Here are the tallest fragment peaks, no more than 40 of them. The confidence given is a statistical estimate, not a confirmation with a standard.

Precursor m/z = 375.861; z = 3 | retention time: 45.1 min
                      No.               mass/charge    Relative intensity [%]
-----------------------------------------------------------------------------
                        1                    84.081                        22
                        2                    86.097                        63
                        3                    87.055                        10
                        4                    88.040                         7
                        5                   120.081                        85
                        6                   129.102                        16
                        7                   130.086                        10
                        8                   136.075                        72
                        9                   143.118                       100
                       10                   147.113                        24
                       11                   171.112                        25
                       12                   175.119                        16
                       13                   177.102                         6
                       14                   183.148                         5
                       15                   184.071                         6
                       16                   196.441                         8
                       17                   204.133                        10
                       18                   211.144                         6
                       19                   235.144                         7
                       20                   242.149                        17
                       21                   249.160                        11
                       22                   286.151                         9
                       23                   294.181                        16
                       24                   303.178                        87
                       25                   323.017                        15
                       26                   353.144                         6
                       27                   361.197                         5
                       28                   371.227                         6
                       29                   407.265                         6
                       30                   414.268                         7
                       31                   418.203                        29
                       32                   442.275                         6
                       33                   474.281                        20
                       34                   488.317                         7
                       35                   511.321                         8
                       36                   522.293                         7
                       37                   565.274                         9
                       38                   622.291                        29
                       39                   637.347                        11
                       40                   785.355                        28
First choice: GIAVYGFDQR, almost certain
Modified residues: none
Elemental formula: C51H76N14O15
Bond coverage: 8 of 9
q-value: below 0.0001
Ion assignments: 175.12 -> y(1)+, 303.18 -> y(2)+, 418.20 -> y(3)+, 565.27 -> y(4)+, 622.29 -> y(5)+, 785.36 -> y(6)+, 171.11 -> b(2)+, 242.15 -> b(3)+, 286.15 -> y(2)-NH3+, 143.12 -> a(2)+, 86.10 -> imm. L/I, 88.04 -> imm. D, 120.08 -> imm. F, 136.08 -> imm. Y

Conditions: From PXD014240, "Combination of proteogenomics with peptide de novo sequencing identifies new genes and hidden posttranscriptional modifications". The sample under study is from Sordaria macrospora. Sample conditions: strain: R19027 (wild type); genotype: wild type; genome: PRJNA391581; material: mycelium; time: 7 days; medium: BMM liquid medium; method: trypsin digestion, pH 8. Enzymatic digestion was performed using trypsin.